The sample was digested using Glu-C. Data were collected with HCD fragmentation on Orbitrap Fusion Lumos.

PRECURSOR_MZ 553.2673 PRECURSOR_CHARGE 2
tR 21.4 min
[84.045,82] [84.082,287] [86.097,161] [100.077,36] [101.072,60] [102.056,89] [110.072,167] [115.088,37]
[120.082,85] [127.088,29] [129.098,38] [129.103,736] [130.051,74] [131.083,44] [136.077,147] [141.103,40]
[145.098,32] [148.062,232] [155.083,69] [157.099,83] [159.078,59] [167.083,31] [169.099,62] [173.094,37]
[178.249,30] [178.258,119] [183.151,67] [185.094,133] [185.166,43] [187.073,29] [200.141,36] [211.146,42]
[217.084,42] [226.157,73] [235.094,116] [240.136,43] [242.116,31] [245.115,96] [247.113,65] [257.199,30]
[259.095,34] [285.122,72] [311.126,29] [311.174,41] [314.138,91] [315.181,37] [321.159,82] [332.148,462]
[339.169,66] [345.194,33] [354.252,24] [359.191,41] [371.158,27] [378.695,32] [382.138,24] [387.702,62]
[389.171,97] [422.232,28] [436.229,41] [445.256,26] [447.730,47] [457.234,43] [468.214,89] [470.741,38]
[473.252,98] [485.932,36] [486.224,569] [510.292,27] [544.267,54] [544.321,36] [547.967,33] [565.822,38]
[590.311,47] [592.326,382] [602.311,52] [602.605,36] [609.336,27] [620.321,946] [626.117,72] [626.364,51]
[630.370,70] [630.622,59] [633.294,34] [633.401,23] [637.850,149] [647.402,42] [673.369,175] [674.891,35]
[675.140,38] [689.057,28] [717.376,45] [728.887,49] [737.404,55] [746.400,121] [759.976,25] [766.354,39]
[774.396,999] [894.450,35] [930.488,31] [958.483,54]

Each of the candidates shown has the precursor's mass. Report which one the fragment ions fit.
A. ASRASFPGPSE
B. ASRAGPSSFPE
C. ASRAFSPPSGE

A
Matched b and y fragment ions: 16 for A, 5 for B and 9 for C.

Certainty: high, 99%
Peak identities:
mz,ion
774.40,b8
620.32,b6
486.22,y5
332.15,y3
592.33,a6
148.06,y1
185.09,int. PS
746.40,a8
235.09,y2
473.25,b5
389.17,y4
314.14,y3-H2O
102.06,imm(E)
468.21,y5-H2O
120.08,imm(F)
157.10,int. PS-CO
84.05,imm(E-H2O)
130.05,y1-H2O
155.08,int. PG
339.17,int. PGPS
387.70,b8^2+
159.08,b2
958.48,b10
544.27,precursor-H2O^2+
602.31,b6-H2O
717.38,b7
131.08,a2
217.08,y2-H2O
436.23,b9^2+
359.19,b7^2+
470.74,b10-H2O^2+
315.18,b3
633.29,y6
378.70,b8-H2O^2+
242.12,int. GPS
930.49,a10
167.08,int. PS-H2O
127.09,int. PG-CO
371.16,y4-H2O
445.26,a5